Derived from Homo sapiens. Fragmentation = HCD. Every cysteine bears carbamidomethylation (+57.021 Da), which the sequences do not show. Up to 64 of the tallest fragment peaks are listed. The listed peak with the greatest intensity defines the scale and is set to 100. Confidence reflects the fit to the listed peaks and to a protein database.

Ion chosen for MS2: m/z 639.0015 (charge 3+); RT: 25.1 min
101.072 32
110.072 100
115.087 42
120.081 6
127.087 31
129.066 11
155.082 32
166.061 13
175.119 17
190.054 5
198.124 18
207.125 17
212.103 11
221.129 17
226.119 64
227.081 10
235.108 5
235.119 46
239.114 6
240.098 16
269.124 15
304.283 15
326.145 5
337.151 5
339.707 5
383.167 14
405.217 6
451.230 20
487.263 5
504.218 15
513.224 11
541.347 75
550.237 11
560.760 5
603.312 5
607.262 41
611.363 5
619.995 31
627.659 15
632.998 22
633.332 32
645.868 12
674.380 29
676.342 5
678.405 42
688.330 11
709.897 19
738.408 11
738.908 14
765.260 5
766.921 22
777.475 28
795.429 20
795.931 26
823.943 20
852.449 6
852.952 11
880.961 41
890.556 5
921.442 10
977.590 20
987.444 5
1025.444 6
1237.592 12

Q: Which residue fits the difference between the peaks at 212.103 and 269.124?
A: Peak-to-peak difference 57.021; matches glycine (G), residue mass 57.021.

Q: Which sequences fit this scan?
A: GPGGGGGGAGGGAQSLVHPGLVR (99%)

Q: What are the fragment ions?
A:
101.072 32 imm(Q)
110.072 100 imm(H)
115.087 42 unassigned
120.081 6 unassigned
127.087 31 a2
129.066 11 GA internal
155.082 32 b2
166.061 13 unassigned
175.119 17 y1
190.054 5 unassigned
198.124 18 unassigned
207.125 17 HP-CO internal
212.103 11 b3
221.129 17 unassigned
226.119 64 unassigned
227.081 10 unassigned
235.108 5 unassigned
235.119 46 HP internal
239.114 6 unassigned
240.098 16 unassigned
269.124 15 b4
304.283 15 unassigned
326.145 5 b5
337.151 5 unassigned
339.707 5 y6 2+
383.167 14 b6
405.217 6 unassigned
451.230 20 unassigned
487.263 5 unassigned
504.218 15 unassigned
513.224 11 unassigned
541.347 75 y5
550.237 11 b9-H2O
560.760 5 unassigned
603.312 5 unassigned
607.262 41 b10-H2O
611.363 5 unassigned
619.995 31 y22 3+
627.659 15 unassigned
632.998 22 precursor-H2O 3+
633.332 32 precursor-NH3 3+
645.868 12 y13 2+
674.380 29 y14 2+
676.342 5 unassigned
678.405 42 y6
688.330 11 unassigned
709.897 19 y15 2+
738.408 11 y16 2+
738.908 14 y16 2+ M+1
765.260 5 unassigned
766.921 22 y17 2+
777.475 28 y7
795.429 20 y18 2+
795.931 26 y18 2+ M+1
823.943 20 y19 2+
852.449 6 y20 2+
852.952 11 y20 2+ M+1
880.961 41 y21 2+
890.556 5 y8
921.442 10 unassigned
977.590 20 y9
987.444 5 unassigned
1025.444 6 b15
1237.592 12 b17